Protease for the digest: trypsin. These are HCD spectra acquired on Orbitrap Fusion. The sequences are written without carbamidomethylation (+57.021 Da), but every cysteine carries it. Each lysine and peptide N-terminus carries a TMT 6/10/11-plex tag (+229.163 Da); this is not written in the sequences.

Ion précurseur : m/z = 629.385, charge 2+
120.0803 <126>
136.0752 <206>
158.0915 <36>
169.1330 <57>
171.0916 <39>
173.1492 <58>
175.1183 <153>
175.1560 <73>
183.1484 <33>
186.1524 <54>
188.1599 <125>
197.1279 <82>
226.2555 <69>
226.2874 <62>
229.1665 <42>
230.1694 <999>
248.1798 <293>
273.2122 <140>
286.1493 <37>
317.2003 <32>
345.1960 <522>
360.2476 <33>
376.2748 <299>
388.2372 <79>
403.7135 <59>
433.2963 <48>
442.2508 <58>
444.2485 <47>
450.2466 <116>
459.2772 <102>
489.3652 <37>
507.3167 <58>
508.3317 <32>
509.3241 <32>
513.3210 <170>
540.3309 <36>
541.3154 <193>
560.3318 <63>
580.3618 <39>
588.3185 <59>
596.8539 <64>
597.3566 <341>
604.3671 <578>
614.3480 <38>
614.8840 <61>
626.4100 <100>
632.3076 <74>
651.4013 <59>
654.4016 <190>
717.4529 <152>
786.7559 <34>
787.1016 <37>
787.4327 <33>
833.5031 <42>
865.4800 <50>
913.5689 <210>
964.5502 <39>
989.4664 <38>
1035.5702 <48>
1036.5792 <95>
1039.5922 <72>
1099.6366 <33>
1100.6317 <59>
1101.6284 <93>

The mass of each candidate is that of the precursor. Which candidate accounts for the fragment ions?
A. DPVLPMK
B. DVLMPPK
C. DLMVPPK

Option A, DPVLPMK.

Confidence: 0.99
Fragment annotation: y1 at 376.2748, y2 at 507.3167, y3 at 604.3671, y4 at 717.4529, y6 at 913.5689, b1 at 345.1960, b2 at 442.2508, b3 at 541.3154, b4 at 654.4016, a1 at 317.2003, a3 at 513.3210, a4 at 626.4100, cleaved tag at 230.1694